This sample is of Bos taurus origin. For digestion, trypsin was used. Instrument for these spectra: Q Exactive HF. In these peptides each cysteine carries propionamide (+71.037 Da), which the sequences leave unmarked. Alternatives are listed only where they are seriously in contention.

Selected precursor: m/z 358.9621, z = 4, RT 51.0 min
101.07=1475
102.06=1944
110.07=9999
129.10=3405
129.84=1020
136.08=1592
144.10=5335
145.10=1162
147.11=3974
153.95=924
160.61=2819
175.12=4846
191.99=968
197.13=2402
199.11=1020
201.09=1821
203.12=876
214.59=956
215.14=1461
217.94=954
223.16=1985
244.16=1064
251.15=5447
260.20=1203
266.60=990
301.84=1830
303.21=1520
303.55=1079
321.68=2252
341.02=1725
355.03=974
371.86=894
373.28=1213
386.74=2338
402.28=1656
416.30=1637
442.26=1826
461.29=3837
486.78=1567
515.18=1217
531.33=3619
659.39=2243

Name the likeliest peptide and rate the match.
HLPLAELQEVKR (prob. 99%)

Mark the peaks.
ion	m/z
y1+	175.12
y2+	303.21
y3+	402.28
y4+	531.33
y5+	659.39
y6++	386.74
y8++	486.78
b2+	251.15
b4+	461.29
y5-NH3++	321.68
y7-H2O++	442.26
a2+	223.16
internal-AE	201.09
immonium Q	101.07
immonium E	102.06
immonium H	110.07

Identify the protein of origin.
Beta-ureidopropionase 1 (UPB1, A0A3Q1MFR9), residues 16 to 27.

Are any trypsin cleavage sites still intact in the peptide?
Yes, 1: after K11.

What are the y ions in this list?
y1, y2, y3, y4, y5, y6 and y8.